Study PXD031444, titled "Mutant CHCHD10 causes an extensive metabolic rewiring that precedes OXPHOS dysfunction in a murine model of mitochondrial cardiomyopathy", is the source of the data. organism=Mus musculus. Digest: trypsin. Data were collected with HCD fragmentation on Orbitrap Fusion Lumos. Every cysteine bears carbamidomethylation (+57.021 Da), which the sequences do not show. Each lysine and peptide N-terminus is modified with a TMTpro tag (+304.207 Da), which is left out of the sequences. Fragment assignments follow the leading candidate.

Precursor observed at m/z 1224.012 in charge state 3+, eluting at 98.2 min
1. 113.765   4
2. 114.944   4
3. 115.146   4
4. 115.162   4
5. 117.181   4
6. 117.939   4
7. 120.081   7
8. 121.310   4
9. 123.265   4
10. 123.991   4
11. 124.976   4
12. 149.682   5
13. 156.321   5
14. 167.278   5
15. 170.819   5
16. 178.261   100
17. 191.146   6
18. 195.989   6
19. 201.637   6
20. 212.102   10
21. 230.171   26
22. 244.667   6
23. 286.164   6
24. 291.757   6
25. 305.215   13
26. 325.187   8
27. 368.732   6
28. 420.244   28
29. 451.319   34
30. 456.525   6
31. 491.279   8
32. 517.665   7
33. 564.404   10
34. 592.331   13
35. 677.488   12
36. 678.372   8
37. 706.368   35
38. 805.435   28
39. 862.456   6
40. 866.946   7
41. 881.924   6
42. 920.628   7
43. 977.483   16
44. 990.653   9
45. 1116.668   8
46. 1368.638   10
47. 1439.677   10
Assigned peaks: 451.319 -> y1, 564.404 -> y2, 677.488 -> y3, 990.653 -> y6, 1116.668 -> y14++, 420.244 -> b1, 491.279 -> b2, 592.331 -> b3, 706.368 -> b4, 805.435 -> b5, 862.456 -> b6, 977.483 -> b7, 678.372 -> a4, 212.102 -> internal-PN, 325.187 -> internal-PNI, 120.081 -> Imm-F, 305.215 -> intact tag
Match: DATNVGDEGGFAPNILENKEALELLK [fairly high]
Calculated mass: 3669.0083 Da
Explained intensity: 47%
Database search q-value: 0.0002
Measured neutral mass: 3669.014 Da
Residues the ladder does not order: E8-A12, P13-E20, A21-E23